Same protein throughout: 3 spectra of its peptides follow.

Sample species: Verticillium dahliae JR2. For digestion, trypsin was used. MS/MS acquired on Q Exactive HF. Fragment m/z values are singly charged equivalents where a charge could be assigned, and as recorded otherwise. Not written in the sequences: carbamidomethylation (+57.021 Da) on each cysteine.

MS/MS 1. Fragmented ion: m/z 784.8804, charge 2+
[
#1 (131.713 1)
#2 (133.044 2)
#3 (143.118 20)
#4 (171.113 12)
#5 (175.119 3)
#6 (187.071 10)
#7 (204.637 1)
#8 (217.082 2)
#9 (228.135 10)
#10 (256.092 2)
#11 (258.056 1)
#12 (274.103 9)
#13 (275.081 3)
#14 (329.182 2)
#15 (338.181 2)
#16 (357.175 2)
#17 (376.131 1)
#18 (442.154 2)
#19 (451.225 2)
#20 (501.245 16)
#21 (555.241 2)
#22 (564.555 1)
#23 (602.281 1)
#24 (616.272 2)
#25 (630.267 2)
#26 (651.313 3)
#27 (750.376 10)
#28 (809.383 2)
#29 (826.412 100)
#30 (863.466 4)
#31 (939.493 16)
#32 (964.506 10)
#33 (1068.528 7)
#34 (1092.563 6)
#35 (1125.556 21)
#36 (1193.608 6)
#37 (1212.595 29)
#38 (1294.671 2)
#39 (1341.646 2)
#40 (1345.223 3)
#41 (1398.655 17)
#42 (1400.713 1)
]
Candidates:
* AVGESGEIPLDYYR	firm, 99%
Peak identities:
175.119 y_1 +R
338.181 y_2 +Y
501.245 y_3 +Y
616.272 y_4 +D
826.412 y_6 +PL
939.493 y_7 +I
1125.556 y_9 +GE
1212.595 y_10 +S
1341.646 y_11 +E
1398.655 y_12 +G
171.113 b_2 +AV
228.135 b_3 +G
357.175 b_4 +E
630.267 b_7 +SGE
1068.528 b_11
809.383 y_6-17
143.118 a_2
329.182 a_4
602.281 a_7
187.071 int(GE)
217.082 int(ES)
256.092 int(GES-18)
274.103 int(GES)

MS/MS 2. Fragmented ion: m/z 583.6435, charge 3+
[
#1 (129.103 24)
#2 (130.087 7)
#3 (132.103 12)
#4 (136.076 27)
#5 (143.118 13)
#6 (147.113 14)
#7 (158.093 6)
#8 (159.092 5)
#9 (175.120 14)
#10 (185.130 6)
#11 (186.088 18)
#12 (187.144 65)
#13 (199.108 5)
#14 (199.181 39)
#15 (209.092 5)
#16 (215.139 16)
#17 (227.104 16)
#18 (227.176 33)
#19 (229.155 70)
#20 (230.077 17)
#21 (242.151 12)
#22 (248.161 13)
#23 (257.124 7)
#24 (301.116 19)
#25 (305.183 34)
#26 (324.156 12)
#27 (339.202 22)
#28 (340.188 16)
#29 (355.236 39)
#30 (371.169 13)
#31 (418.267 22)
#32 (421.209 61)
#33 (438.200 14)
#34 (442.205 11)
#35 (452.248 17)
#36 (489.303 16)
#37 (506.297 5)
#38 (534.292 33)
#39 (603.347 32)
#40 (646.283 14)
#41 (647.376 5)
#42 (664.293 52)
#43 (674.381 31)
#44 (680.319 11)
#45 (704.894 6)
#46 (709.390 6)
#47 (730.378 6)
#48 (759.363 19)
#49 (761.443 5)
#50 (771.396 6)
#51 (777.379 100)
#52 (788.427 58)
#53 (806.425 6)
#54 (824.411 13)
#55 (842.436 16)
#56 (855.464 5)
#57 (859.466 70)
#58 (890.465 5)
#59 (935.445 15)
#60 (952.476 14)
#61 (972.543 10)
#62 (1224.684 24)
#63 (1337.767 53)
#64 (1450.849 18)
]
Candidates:
* QDPPPELLANANAIGTK	firm, 99%
Peak identities:
147.113 y_1 +K
248.161 y_2 +T
305.183 y_3 +G
418.267 y_4 +I
489.303 y_5 +A
603.347 y_6 +N
674.381 y_7 +A
788.427 y_8 +N
859.466 y_9 +A
972.543 y_10 +L
704.894 y_14(2+)
438.200 b_4
664.293 b_6 +PE
777.379 b_7 +L
890.465 b_8 +L
129.103 y_1-18
130.087 y_1-17
771.396 y_8-17
842.436 y_9-17
646.283 b_6-18
759.363 b_7-18
242.151 int(AIG)
257.124 int(ANA)
324.156 int(PPE)
340.188 int(PEL)
371.169 int(ANAN)
421.209 int(PPPE)
534.292 int(PPPEL)
647.376 int(PPPELL)

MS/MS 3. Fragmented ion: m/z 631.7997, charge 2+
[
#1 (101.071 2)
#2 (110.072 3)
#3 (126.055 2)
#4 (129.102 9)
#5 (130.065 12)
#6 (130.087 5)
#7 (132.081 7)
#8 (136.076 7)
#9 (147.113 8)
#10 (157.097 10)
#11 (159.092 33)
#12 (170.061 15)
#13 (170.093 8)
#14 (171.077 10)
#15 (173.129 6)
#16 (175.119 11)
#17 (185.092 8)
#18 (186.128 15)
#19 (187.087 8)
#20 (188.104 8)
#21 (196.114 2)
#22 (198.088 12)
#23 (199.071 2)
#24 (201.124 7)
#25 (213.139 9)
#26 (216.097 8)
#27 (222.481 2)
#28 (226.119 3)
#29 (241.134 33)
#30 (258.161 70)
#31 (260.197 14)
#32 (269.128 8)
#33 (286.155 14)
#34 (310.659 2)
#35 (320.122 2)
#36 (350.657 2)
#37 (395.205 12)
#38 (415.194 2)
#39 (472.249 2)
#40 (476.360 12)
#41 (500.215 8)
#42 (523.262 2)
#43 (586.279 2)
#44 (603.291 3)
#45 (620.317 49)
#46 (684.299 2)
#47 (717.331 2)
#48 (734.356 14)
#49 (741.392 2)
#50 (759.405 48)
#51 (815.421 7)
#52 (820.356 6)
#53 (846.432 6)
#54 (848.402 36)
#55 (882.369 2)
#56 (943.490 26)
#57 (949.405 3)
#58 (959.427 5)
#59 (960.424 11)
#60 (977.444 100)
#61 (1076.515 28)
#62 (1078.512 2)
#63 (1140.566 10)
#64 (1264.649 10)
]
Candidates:
* WVENNPQGYR	firm, 99%
Peak identities:
175.119 y_1 +R
395.205 y_3 +GY
523.262 y_4 +Q
620.317 y_5 +P
310.659 y_5(2+)
734.356 y_6 +N
848.402 y_7 +N
977.444 y_8 +E
1076.515 y_9 +V
286.155 b_2 +WV
415.194 b_3 +E
603.291 y_5-17
717.331 y_6-17
959.427 y_8-18
960.424 y_8-17
258.161 a_2
226.119 int(PQ)
101.071 Q immonium
136.076 Y immonium
159.092 W immonium

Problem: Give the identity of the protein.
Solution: UDP-glucose 4-epimerase (BJF96_g8849, A0A2J8E370).

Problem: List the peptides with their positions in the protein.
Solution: AVGESGEIPLDYYR (89-102), WVENNPQGYR (347-356), QDPPPELLANANAIGTK (357-373).

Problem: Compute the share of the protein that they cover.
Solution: Sequence coverage is 11% (41 of 373 residues).